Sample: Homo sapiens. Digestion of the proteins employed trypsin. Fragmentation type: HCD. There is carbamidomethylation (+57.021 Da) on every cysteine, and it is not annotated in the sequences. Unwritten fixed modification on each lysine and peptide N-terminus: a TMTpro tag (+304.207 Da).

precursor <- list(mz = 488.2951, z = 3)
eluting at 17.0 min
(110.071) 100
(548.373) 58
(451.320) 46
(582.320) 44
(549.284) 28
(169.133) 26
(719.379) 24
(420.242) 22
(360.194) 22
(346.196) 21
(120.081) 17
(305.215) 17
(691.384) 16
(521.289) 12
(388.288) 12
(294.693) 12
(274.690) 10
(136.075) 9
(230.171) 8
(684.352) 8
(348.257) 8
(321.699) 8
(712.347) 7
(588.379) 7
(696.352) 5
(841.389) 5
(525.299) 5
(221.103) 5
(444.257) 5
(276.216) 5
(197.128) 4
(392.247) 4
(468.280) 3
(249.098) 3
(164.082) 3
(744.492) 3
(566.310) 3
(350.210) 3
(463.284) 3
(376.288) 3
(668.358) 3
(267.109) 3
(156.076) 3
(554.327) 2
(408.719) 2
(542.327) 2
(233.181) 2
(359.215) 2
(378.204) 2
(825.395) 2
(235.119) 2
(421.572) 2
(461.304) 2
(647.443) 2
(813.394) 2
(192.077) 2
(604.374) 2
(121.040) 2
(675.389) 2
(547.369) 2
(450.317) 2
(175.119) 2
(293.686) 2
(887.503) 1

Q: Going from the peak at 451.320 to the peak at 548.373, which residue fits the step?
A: Between the peaks lies a gap of 97.053, matching proline (P), for which the residue mass is 97.053.

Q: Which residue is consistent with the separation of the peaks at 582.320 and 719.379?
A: The two peaks differ by 137.059; this matches histidine (H), residue mass 137.059.

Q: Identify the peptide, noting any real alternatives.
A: YGGHPVPK (99%)

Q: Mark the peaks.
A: 110.071: imm H, 136.075: imm Y, 169.133: PV-CO internal, 197.128: PV internal, 235.119: HP internal, 274.690: y_2 2+, 305.215: tag ion, 360.194: b_4 2+, 408.719: b_5 2+, 451.320: y_1, 468.280: b_1, 525.299: b_2, 548.373: y_2, 554.327: a_3, 582.320: b_3, 647.443: y_3, 691.384: a_4, 719.379: b_4, 744.492: y_4